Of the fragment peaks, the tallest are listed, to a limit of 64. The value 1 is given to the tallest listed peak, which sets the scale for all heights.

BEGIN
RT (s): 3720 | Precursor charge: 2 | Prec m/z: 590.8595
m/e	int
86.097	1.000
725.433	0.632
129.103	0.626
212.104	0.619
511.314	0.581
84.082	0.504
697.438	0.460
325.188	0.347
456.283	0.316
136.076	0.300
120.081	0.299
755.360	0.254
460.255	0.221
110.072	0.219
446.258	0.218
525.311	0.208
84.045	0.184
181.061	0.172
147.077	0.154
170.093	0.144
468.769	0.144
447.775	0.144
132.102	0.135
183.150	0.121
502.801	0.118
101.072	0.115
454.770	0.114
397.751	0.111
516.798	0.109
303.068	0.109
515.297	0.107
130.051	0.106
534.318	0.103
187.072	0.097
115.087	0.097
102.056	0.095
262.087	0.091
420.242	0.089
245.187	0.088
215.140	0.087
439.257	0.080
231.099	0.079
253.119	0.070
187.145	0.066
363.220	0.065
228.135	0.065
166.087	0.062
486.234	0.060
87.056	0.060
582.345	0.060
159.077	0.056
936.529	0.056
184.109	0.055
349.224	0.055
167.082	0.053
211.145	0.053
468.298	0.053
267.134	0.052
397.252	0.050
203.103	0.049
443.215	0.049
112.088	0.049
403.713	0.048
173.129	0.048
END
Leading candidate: RETKPIPNLI, 90%
Modifications: none
Formula: C53H93N15O15
Calculated mass: 1179.6976 Da
Precursor error: +5.8 ppm
Backbone bonds with an ion: 4 of 9
From protein: Fanconi anemia group I protein (FANCI, Q9NVI1)
Species: Homo sapiens
Order not fixed by the main ion series: R1-K4, P5-I6, P7-N8
Peak labels: imm E-H2O 84.045, imm K-NH3 84.082, imm L/I 86.097, imm N 87.056, imm E 102.056, imm R-NH3 112.088, y1 132.102, y2 245.187, internal IPN 325.188, b6++ 363.220, y4-NH3 439.257, y4 456.283, b8-NH3++ 460.255, b8++ 468.769, b4 515.297, b9-NH3++ 516.798, b9++ 525.311, parent-NH3++ 582.345, a6 697.438, b6 725.433, b8 936.529

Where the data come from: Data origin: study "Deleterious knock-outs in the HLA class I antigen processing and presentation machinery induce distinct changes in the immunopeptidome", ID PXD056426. The sample under study is from Homo sapiens. Recorded for this sample: strain: HAP1; material: cultured cells; extract: HLA class I immunopeptides (W6/32 immunoprecipitation). No protease digestion was performed before the peptides were measured. Fragmentation by HCD; spectra measured on Q Exactive HF.